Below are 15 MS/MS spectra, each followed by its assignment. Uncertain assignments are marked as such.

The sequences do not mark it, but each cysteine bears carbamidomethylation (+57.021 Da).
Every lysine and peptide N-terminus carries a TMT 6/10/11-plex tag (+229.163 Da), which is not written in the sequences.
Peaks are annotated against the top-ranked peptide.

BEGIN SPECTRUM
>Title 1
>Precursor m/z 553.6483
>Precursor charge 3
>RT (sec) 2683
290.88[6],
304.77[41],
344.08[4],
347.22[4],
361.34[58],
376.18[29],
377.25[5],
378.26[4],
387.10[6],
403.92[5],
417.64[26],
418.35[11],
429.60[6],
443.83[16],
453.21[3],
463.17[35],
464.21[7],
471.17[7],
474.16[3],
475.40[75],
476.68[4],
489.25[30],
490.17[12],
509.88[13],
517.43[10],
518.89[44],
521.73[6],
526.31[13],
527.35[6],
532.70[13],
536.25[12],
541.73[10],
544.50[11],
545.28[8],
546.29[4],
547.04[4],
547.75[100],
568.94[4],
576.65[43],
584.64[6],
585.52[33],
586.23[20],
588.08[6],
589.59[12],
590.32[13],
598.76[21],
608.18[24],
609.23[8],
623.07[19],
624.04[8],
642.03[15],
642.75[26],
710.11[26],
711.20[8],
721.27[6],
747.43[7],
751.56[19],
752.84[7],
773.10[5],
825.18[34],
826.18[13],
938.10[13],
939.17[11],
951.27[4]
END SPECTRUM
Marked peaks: 376.18 (y1), 463.17 (y2), 623.07 (y3), 710.11 (y4), 825.18 (y5), 938.10 (y6), 526.31 (y7++), 471.17 (b3), 608.18 (b4), 304.77 (b4++), 721.27 (b5), 361.34 (b5++), 417.64 (b6++), 475.40 (b7++), 518.89 (b8++), 598.76 (b9++), 642.03 (b10++), 453.21 (b3-H2O), 509.88 (b8-H2O++), 589.59 (b9-H2O++), 547.75 (precursor-H2O+++), 377.25 (y1 M+1), 464.21 (y2 M+1), 609.23 (b4 M+1), 624.04 (y3 M+1), 711.20 (y4 M+1), 826.18 (y5 M+1)
Suggested sequence: LGAHILDSCSK, almost certain
Share of listed intensity explained: 62% | Source protein: Metabotropic glutamate receptor 2 (Grm2, Q14BI2) | Protein positions: 84-94 | Protein's organism: Mus musculus

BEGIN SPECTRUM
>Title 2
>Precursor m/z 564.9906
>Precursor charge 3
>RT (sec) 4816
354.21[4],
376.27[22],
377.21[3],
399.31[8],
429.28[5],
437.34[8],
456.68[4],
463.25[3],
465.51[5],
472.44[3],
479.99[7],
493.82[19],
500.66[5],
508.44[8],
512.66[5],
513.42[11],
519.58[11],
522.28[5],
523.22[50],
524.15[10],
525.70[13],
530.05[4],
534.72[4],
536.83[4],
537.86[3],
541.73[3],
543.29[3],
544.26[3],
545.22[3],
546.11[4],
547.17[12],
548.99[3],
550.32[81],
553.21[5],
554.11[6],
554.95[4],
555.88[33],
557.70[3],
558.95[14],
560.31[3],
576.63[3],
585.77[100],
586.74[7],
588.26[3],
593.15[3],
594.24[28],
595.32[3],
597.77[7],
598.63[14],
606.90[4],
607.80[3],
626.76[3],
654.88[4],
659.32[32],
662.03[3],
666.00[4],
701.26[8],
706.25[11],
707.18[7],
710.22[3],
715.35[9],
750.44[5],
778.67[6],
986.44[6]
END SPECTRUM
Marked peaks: 376.27 (y1), 523.22 (y2), 594.24 (y3), 986.44 (b7), 493.82 (b7++), 550.32 (b8++), 585.77 (b9++), 659.32 (b10++), 558.95 (precursor-H2O+++), 377.21 (y1 M+1), 524.15 (y2 M+1), 595.32 (y3 M+1)
Suggested sequence: DLDEVGQLAFK, highly likely
Share of listed intensity explained: 54% | Source protein: Activating signal cointegrator 1 complex subunit 3 (Ascc3, E9PZJ8) | Protein positions: 463-473 | Protein's organism: Mus musculus

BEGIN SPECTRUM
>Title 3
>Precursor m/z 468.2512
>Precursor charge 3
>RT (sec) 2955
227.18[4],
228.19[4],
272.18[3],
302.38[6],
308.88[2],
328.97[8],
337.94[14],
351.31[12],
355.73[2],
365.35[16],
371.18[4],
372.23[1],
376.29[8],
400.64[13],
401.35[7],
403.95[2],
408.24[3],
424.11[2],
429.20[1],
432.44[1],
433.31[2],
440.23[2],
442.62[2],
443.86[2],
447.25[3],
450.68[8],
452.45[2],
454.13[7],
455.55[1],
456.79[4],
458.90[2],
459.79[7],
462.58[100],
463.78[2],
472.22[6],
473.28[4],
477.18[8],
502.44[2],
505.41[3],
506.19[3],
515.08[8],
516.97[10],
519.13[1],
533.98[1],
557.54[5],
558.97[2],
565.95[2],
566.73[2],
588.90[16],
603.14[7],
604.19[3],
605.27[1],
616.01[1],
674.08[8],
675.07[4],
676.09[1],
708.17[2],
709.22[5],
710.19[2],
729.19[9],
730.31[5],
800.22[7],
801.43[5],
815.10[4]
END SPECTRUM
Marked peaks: 371.18 (y3), 472.22 (y4), 603.14 (y5), 674.08 (y6), 337.94 (y6++), 729.19 (b4), 800.22 (b5), 400.64 (b5++), 516.97 (b7++), 454.13 (y4-H2O), 372.23 (y3 M+1), 604.19 (y5 M+1), 675.07 (y6 M+1), 730.31 (b4 M+1)
Suggested sequence: CEPIAMTVPR, almost certain
Share of listed intensity explained: 25% | Source protein: Coronin-1A (Coro1a, O89053) | Protein positions: 345-354 | Protein's organism: Mus musculus

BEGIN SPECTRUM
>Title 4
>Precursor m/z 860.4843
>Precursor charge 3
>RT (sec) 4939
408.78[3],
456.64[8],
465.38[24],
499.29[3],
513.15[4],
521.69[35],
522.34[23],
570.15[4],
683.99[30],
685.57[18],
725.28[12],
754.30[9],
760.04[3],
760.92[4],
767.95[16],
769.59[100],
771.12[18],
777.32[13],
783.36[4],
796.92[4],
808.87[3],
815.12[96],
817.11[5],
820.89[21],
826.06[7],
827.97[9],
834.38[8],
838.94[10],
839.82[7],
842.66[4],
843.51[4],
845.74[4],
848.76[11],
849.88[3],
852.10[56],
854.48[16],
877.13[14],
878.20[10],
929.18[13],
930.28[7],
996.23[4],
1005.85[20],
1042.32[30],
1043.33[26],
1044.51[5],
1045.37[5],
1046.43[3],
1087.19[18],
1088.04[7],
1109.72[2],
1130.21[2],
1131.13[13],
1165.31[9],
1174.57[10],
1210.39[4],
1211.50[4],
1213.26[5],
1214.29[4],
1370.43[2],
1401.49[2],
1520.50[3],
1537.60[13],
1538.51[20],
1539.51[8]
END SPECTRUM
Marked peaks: 877.13 (y8), 1045.37 (y10), 1213.26 (y12), 685.57 (y13++), 1537.60 (y15), 769.59 (y15++), 826.06 (y16++), 929.18 (b7), 1042.32 (b8), 521.69 (b8++), 1210.39 (b10), 767.95 (b13++), 852.10 (b15++), 1005.85 (b18++), 1087.19 (b19++), 1174.57 (b21++), 683.99 (b11++ or b5-H2O), 1165.31 (b21-H2O++ or b21-NH3++), 854.48 (precursor-H2O+++), 878.20 (y8 M+1), 1046.43 (y10 M+1), 1211.50 (b10 M+1), 1214.29 (y12 M+1)
Suggested sequence: ISSQGNLIPARPAPAPPLYSSLT, highly likely
Share of listed intensity explained: 51% | Source protein: Disintegrin and metalloproteinase domain-containing protein 9 (Adam9, Q61072) | Protein positions: 823-845 | Protein's organism: Mus musculus

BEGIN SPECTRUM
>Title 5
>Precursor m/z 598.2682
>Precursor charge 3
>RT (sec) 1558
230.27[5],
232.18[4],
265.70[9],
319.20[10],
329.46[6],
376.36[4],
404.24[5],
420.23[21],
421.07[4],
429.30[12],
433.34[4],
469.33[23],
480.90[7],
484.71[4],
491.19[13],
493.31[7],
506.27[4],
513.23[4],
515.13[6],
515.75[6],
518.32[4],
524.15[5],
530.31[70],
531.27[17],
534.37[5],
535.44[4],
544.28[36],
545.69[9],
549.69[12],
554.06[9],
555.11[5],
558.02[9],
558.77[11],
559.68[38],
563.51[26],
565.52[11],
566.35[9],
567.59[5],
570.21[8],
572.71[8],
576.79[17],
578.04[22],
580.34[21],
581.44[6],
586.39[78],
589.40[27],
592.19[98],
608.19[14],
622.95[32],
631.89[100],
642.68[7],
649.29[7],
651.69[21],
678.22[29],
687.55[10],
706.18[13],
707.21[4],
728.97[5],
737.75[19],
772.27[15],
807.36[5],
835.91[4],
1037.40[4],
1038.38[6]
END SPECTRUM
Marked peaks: 232.18 (y2), 319.20 (y3), 420.23 (y4), 491.19 (y5), 578.04 (y6), 649.29 (y7), 706.18 (y8), 807.36 (y9), 404.24 (y9++), 544.28 (b8++), 572.71 (b9++), 608.19 (b10++), 651.69 (b11++), 687.55 (b12++), 737.75 (b13++), 586.39 (b4-H3PO4), 559.68 (b10-H3PO4++), 642.68 (b11-H2O++), 678.22 (b12-H2O++), 772.27 (b14-H2O++), 565.52 (precursor-H3PO4+++), 592.19 (precursor-H2O+++), 421.07 (y4 M+1), 707.21 (y8 M+1)
Suggested sequence: TGS(+79.97)ESSQTGASATSGR, less likely; else TGSES(+79.97)SQTGASATSGR, less likely; else TGSESS(+79.97)QTGASATSGR, less likely; else T(+79.97)GSESSQTGASATSGR, less likely
The peaks do not settle the modification site.
Source protein: Eukaryotic translation initiation factor 4B (Eif4b, Q8BGD9) | Protein positions: 420-435 | Protein's organism: Mus musculus

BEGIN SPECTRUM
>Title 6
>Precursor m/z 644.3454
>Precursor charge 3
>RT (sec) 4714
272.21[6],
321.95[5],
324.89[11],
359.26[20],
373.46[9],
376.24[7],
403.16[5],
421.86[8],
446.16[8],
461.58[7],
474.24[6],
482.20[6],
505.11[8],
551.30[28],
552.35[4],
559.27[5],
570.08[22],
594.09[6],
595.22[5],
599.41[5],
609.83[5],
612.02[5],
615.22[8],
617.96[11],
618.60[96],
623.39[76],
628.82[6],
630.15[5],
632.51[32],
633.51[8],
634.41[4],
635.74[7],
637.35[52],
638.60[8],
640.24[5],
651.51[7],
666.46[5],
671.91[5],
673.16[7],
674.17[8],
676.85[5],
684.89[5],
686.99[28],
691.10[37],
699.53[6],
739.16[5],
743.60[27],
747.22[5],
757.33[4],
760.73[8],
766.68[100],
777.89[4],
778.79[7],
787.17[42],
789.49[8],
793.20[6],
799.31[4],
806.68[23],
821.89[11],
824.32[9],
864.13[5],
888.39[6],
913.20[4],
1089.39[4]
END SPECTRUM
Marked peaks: 272.21 (y2), 359.26 (y3), 446.16 (y4), 559.27 (y5), 691.10 (y13++), 551.30 (b3), 324.89 (b4++), 373.46 (b5++), 421.86 (b6++), 570.08 (b9++), 651.51 (b10++), 686.99 (b11++), 743.60 (b12++), 787.17 (b13++), 824.32 (b6-H2O), 821.89 (b14-H2O++ or b14-NH3++), 552.35 (b3 M+1)
Suggested sequence: SAYPPPPQAYALSSPR, highly likely
Share of listed intensity explained: 31% | Source protein: AT-rich interactive domain-containing protein 1A (Arid1a, A2BH40) | Protein positions: 221-236 | Protein's organism: Mus musculus

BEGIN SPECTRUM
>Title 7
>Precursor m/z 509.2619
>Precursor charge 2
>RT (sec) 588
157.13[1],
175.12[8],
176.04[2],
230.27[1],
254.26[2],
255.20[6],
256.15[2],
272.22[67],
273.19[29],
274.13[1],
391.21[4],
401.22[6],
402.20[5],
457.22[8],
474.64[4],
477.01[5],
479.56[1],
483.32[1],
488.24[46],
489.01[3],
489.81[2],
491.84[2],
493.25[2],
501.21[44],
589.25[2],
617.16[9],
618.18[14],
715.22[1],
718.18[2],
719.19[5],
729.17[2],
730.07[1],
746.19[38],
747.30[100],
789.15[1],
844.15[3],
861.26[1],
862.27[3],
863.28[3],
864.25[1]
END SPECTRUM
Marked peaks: 175.12 (y1), 272.22 (y2), 401.22 (y3), 488.24 (b3), 617.16 (b4), 746.19 (b5), 254.26 (y2-H2O), 255.20 (y2-NH3), 501.21 (precursor-NH3++)
Suggested sequence: SNGEEPR, highly likely
Share of listed intensity explained: 52% | Source protein: Excitatory amino acid transporter 1 (Slc1a3, P56564) | Protein positions: 4-10 | Protein's organism: Mus musculus

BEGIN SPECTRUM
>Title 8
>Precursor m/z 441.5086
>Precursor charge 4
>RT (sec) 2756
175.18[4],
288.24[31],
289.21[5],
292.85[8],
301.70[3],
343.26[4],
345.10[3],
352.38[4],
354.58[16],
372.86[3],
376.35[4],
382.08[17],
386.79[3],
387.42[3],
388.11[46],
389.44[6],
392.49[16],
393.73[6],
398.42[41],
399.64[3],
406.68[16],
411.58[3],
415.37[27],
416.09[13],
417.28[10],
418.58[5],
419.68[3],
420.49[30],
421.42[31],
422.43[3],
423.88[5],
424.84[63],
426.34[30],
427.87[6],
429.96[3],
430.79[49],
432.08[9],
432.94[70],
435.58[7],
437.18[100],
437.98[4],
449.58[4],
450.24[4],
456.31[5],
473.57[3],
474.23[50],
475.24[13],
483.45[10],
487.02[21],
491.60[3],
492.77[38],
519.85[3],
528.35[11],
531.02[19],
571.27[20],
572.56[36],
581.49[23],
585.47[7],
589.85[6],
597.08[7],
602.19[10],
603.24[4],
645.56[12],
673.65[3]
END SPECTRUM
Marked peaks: 175.18 (y1), 288.24 (y2), 474.23 (y4), 602.19 (y5), 450.24 (y8++), 528.35 (y9++), 398.42 (y10+++), 343.26 (b1), 571.27 (b3), 432.94 (b5++), 531.02 (b7++), 581.49 (b8++), 388.11 (b8+++), 492.77 (b11+++), 354.58 (b7+++ or b4++), 645.56 (b9++ or y11-H2O++), 437.18 (precursor-H2O++++), 475.24 (y4 M+1), 603.24 (y5 M+1)
Suggested sequence: LLDHRPVTQGEIR, almost certain
Share of listed intensity explained: 50% | Source protein: Biogenesis of lysosome-related organelles complex 1 subunit 5 (Bloc1s5, Q8R015) | Protein positions: 44-56 | Protein's organism: Mus musculus

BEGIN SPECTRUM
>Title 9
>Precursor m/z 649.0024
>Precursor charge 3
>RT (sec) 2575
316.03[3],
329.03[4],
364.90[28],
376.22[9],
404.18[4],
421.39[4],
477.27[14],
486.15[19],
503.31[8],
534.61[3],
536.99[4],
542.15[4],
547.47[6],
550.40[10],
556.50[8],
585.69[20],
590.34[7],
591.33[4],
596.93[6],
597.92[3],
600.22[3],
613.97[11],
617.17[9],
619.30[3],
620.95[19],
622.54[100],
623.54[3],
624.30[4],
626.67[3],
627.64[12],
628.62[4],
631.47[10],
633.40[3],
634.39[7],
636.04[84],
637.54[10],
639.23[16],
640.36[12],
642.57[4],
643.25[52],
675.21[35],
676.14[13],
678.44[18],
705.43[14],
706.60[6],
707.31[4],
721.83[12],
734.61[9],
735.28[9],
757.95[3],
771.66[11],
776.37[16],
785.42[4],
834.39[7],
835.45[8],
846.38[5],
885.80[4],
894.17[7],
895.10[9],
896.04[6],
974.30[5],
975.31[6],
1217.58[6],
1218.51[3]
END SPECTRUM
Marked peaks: 404.18 (y3), 846.38 (y7), 975.31 (y8), 1217.58 (y10), 364.90 (b4++), 421.39 (b5++), 486.15 (b6++), 550.40 (b7++), 585.69 (b8++), 771.66 (b11++), 835.45 (b12++), 721.83 (y12-H2O++), 643.25 (precursor-H2O+++), 1218.51 (y10 M+1)
Suggested sequence: VRQDLEEAQNEQTR, almost certain
Share of listed intensity explained: 25% | Source protein: Kinesin-like protein KIF3C (Kif3c, O35066) | Protein positions: 614-627 | Protein's organism: Mus musculus

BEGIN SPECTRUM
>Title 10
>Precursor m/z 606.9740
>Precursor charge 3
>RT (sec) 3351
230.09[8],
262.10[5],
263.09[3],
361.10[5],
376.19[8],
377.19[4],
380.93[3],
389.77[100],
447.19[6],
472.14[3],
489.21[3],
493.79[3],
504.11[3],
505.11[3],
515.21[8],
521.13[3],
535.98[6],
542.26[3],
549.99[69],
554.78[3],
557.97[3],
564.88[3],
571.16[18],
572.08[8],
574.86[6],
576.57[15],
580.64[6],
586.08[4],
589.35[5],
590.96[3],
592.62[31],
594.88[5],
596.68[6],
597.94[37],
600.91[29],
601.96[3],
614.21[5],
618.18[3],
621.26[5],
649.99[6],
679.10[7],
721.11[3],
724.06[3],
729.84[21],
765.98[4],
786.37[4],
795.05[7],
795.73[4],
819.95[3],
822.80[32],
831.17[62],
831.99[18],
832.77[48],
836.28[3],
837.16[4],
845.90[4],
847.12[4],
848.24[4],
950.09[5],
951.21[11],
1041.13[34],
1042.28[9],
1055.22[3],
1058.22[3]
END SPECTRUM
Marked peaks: 389.77 (y4++), 447.19 (y5++), 571.16 (y7++), 729.84 (y10++), 361.10 (b1), 679.10 (b4), 1041.13 (b7), 822.80 (b10++), 515.21 (y2-NH3), 600.91 (precursor-H2O+++), 1042.28 (b7 M+1)
Suggested sequence: MCASSCDFVKR, almost certain
Share of listed intensity explained: 36% | Source protein: Lymphocyte antigen 6H (Ly6h, Q9WUC3) | Protein positions: 71-81 | Protein's organism: Mus musculus

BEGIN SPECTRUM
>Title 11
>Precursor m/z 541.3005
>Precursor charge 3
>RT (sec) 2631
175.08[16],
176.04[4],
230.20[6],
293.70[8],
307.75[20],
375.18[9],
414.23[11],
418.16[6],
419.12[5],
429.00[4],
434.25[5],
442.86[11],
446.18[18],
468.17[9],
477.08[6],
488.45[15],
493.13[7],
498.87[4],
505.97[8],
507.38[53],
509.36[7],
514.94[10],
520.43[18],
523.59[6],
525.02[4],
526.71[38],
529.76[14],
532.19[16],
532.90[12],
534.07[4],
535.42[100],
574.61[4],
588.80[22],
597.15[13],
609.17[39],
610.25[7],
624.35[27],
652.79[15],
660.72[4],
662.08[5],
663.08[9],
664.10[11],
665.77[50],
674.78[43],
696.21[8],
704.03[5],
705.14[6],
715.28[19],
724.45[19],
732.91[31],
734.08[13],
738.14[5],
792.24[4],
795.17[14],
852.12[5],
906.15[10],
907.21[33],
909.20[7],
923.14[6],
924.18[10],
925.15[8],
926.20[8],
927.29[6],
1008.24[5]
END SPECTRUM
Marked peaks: 175.08 (y1), 375.18 (y3), 446.18 (y4), 609.17 (y5), 738.14 (y6), 795.17 (y7), 909.20 (y8), 307.75 (b3++), 414.23 (b5++), 442.86 (b6++), 507.38 (b7++), 588.80 (b8++), 624.35 (b9++), 674.78 (b10++), 724.45 (b11++), 468.17 (b2-NH3), 665.77 (b10-H2O++), 715.28 (b11-H2O++), 535.42 (precursor-H2O+++), 610.25 (y5 M+1)
Suggested sequence: RVEVNGEYATVR, almost certain
Share of listed intensity explained: 54% | Source protein: Tubulin-specific chaperone E (Tbce, Q8CIV8) | Protein positions: 13-24 | Protein's organism: Mus musculus

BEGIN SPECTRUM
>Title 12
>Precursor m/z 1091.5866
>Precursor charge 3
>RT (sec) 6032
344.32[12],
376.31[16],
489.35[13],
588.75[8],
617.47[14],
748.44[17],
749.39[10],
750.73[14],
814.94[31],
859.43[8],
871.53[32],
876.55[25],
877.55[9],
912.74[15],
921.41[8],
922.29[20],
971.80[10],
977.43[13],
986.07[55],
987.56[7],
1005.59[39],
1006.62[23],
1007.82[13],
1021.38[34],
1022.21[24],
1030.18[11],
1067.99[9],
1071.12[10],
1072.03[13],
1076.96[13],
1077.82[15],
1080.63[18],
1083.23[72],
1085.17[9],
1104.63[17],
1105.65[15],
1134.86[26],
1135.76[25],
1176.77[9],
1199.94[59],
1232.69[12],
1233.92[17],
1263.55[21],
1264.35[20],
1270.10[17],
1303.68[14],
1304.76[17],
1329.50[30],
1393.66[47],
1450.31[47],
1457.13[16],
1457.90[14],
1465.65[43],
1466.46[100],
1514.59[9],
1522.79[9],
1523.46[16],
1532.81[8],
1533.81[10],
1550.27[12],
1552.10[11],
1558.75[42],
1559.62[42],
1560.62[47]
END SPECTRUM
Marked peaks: 376.31 (y1), 489.35 (y2), 617.47 (y3), 748.44 (y4), 876.55 (y5), 1005.59 (y6), 1104.63 (y7), 1232.69 (y8), 1303.68 (y9), 1532.81 (y11), 1465.65 (y23++), 344.32 (b1), 588.75 (b8++), 750.73 (b11++), 921.41 (b14++), 1021.38 (b16++), 1085.17 (b17++), 1134.86 (b18++), 1263.55 (b20++), 859.43 (y5-NH3), 987.56 (y6-H2O), 912.74 (b14-H2O++), 749.39 (y4 M+1), 877.55 (y5 M+1), 1006.62 (y6 M+1), 1105.65 (y7 M+1)
Suggested sequence: NPSTNFREPVQQLTQAQVEQMQLK, almost certain
Share of listed intensity explained: 31% | Source protein: Spermidine synthase (Srm, Q64674) | Protein positions: 254-277 | Protein's organism: Mus musculus

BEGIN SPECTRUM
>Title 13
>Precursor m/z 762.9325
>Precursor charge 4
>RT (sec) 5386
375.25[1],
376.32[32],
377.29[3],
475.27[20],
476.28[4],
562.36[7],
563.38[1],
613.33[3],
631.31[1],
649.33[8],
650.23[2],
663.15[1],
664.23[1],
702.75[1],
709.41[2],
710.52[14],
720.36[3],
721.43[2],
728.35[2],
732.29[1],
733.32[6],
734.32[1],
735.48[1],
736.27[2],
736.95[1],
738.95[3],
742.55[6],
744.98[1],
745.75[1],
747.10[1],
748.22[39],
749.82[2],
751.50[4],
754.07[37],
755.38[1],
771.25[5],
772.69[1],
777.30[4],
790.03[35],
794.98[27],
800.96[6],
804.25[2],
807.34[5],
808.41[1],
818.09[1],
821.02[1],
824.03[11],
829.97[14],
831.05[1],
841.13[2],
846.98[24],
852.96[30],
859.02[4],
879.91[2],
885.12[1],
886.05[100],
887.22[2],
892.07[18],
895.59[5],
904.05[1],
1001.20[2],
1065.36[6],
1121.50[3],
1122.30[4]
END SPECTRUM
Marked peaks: 376.32 (y1), 475.27 (y2), 562.36 (y3), 649.33 (y4), 720.36 (y5), 807.34 (y6), 733.32 (b4), 790.03 (b9++), 895.59 (b11++), 1001.20 (b13++), 1065.36 (b14++), 1121.50 (b15++), 829.97 (b10-NH3++ or b10-H2O++), 377.29 (y1 M+1), 476.28 (y2 M+1), 563.38 (y3 M+1), 650.23 (y4 M+1), 734.32 (b4 M+1), 808.41 (y6 M+1)
Suggested sequence: QVYIPNYNKPNPNQISASSVK, almost certain
Share of listed intensity explained: 30% | Source protein: Metastasis-associated protein MTA1 (Mta1, Q8K4B0) | Protein positions: 353-373 | Protein's organism: Mus musculus

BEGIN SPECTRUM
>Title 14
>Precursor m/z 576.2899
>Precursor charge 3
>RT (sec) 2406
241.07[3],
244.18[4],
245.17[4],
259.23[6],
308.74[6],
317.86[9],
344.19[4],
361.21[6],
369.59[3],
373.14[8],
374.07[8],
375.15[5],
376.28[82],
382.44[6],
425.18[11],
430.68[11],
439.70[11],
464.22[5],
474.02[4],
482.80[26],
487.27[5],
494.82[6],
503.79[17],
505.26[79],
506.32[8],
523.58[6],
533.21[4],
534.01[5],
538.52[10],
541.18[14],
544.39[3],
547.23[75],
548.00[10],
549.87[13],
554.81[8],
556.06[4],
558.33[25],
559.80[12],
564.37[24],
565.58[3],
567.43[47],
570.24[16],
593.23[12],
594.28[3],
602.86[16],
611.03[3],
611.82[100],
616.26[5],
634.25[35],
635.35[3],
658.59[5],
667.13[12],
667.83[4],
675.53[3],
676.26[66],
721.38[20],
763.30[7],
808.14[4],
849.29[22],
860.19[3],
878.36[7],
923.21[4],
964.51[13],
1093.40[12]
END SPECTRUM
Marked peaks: 376.28 (y1), 505.26 (y2), 634.25 (y3), 317.86 (y3++), 763.30 (y4), 878.36 (y5), 439.70 (y5++), 503.79 (y6++), 567.43 (y7++), 464.22 (b2), 593.23 (b3), 721.38 (b4), 849.29 (b5), 425.18 (b5++), 964.51 (b6), 482.80 (b6++), 1093.40 (b7), 547.23 (b7++), 611.82 (b8++), 676.26 (b9++), 487.27 (y2-H2O), 616.26 (y3-H2O), 430.68 (y5-H2O++), 602.86 (b8-H2O++), 570.24 (precursor-H2O+++), 506.32 (y2 M+1), 594.28 (b3 M+1), 635.35 (y3 M+1)
Suggested sequence: YAEQQDEEEK, almost certain
Share of listed intensity explained: 74% | Source protein: ATP-dependent RNA helicase DHX29 (Dhx29, Q6PGC1) | Protein positions: 234-243 | Protein's organism: Mus musculus

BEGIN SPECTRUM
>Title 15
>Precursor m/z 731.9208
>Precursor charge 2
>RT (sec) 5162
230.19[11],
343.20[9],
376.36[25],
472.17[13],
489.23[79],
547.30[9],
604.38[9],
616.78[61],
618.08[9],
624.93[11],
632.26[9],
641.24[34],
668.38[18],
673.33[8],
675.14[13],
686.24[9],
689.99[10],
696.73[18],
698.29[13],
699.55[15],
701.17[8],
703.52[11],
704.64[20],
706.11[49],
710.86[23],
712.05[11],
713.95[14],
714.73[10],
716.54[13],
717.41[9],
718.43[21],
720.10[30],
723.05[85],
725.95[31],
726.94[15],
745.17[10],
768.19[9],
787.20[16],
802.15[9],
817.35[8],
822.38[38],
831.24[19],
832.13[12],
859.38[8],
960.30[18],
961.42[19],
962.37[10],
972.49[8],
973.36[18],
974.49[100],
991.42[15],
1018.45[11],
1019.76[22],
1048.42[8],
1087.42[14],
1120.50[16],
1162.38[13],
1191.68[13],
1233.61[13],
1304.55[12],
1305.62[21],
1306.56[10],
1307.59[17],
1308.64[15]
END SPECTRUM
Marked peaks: 376.36 (y1), 489.23 (y2), 604.38 (y3), 718.43 (y4), 831.24 (y5), 991.42 (y6), 1120.50 (y7), 343.20 (b1), 472.17 (b2), 632.26 (b3), 745.17 (b4), 859.38 (b5), 974.49 (b6), 1087.42 (b7), 701.17 (y4-NH3), 723.05 (precursor-H2O++), 832.13 (y5 M+1)
Suggested sequence: IECLNDIK, almost certain
Share of listed intensity explained: 37% | Source protein: Phosphatidate phosphatase LPIN2 (Lpin2, Q99PI5) | Protein positions: 785-792 | Protein's organism: Mus musculus

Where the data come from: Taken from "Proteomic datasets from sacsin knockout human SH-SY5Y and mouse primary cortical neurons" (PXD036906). Species: Mus musculus. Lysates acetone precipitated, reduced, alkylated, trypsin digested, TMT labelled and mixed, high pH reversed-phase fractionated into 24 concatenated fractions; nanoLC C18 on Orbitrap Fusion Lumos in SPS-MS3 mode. Peptides were generated by digestion with trypsin. These are CID spectra. Fragment m/z values are accurate only to about 0.5.